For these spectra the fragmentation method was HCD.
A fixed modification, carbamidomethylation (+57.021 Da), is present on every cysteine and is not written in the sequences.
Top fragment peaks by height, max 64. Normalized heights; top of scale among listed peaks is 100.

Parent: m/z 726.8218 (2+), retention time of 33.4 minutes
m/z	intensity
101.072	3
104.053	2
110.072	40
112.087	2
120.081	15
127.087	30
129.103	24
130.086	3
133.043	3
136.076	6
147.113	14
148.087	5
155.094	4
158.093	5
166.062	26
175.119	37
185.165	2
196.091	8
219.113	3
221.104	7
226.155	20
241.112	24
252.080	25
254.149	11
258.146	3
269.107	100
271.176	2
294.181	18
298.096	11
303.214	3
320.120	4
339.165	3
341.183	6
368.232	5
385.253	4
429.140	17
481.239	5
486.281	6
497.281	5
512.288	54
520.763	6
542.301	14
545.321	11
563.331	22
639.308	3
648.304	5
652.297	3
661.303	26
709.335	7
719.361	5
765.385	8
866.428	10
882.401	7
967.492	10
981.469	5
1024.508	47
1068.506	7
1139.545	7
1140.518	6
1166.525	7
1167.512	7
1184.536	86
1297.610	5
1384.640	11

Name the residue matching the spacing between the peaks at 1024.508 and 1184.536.
Peak-to-peak difference 160.028; matches cysteine (C) with carbamidomethylation, residue mass 160.031.

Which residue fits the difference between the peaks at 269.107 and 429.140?
The step is 160.033; cysteine (C) with carbamidomethylation has residue mass 160.031 and matches it.

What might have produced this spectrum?
* MHCGTTSDQFLR (99%)

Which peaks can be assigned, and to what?
- immonium Q, 101.07
- immonium M, 104.05
- immonium H, 110.07
- immonium R-NH3, 112.09
- immonium F, 120.08
- immonium C(cam), 133.04
- y(1)-NH3, 158.09
- y(1), 175.12
- a(2), 241.11
- b(2), 269.11
- y(2)-NH3, 271.18
- int(HC), 298.10
- b(3), 429.14
- y(4)-H2O, 545.32
- y(4), 563.33
- y(11)-H2O^2, 652.30
- y(11)^2, 661.30
- y(6), 765.39
- y(8), 967.49
- y(9), 1024.51
- y(10)-H2O, 1166.53
- y(10)-NH3, 1167.51
- y(10), 1184.54

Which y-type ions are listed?
y1, y4, y6, y8, y9, y10 and y11.